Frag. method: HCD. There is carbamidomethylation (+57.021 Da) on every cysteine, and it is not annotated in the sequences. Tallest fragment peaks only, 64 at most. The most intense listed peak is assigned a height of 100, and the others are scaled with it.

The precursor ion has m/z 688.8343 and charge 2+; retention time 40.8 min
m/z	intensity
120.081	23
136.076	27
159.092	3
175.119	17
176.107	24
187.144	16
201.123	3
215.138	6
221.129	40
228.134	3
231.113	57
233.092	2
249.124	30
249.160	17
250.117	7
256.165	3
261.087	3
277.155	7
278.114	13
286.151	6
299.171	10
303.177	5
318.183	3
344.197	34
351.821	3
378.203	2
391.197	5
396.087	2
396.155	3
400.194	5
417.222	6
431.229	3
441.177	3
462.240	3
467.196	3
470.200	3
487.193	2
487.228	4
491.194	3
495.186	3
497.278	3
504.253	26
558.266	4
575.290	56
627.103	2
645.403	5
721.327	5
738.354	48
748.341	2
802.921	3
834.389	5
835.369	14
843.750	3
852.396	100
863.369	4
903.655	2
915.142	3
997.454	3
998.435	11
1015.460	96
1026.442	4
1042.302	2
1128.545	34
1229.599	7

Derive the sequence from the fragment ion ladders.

Precursor (2+) at m/z 688.8343: neutral mass 1375.654 Da.

y ladder, starting at 19.018 for water plus a proton, read from the C-terminus:
y1 175.119: +156.101 = R
y2 303.177: +128.058 = Q
y3 417.222: +114.045 = N
y4 504.253: +87.031 = S
y5 575.290: +71.037 = A
y6 738.354: +163.064 = Y
y7 852.396: +114.042 = N
y8 1015.460: +163.064 = Y
y9 1128.545: +113.085 = L/I
y10 1229.599: +101.054 = T
Interval from the last y ion to the full peptide (MH+): 147.06 = F

The match is the peptide FTLYNYASNQR. Its calculated mass is 1375.652 Da. Note that the steps do not separate L from I.

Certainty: 99%
Fragment assignments: 175.119 is y1, 303.177 is y2, 417.222 is y3, 504.253 is y4, 575.290 is y5, 738.354 is y6, 852.396 is y7, 1015.460 is y8, 1128.545 is y9, 1229.599 is y10, 249.124 is b2, 286.151 is y2-NH3, 400.194 is y3-NH3, 487.228 is y4-NH3, 558.266 is y5-NH3, 721.327 is y6-NH3, 834.389 is y7-H2O, 835.369 is y7-NH3, 997.454 is y8-H2O, 998.435 is y8-NH3, 231.113 is b2-H2O, 344.197 is b3-H2O, 221.129 is a2, 187.144 is int TL-CO, 215.138 is int TL, 249.160 is int LY-CO, 250.117 is int YN-CO, 277.155 is int LY, 278.114 is int YN, 378.203 is int TLY, 391.197 is int LYN, 441.177 is int YNY, 120.081 is Imm-F, 136.076 is Imm-Y